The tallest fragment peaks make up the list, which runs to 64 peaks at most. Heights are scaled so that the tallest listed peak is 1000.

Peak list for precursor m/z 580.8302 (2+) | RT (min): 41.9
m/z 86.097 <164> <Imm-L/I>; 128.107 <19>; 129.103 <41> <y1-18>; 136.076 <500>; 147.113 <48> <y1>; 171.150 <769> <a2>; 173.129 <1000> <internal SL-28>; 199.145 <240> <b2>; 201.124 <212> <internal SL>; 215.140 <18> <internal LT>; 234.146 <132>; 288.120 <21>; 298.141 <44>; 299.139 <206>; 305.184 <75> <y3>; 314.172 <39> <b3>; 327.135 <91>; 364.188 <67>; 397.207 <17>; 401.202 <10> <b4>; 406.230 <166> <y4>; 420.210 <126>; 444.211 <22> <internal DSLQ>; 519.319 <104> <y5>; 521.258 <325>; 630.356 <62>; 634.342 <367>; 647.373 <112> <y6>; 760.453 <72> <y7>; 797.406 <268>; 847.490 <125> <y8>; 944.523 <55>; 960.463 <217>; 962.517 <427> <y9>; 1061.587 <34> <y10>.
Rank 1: VVDSLQLTGTK
Conf.: 90%
Other contenders: none
Formula: C50H89N13O18; Precursor mass error: +0.9 ppm; Matched intensity: 59%

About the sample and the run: Organism of origin: Mus musculus. Proteomics of BV2 mouse microglial cells treated with the NEDDylation-modifying drugs MLN4924 or CSN5i-3, compared with solvent control, to assess how CSN5 activity changes the microglial proteome. Cells were treated for 6 h under basal culture conditions. Conditions of this sample: strain: BV2; material: BV2 microglial cells lysate; time: 6 h. Digestion protease: trypsin. Note that the instrument was Q Exactive HF.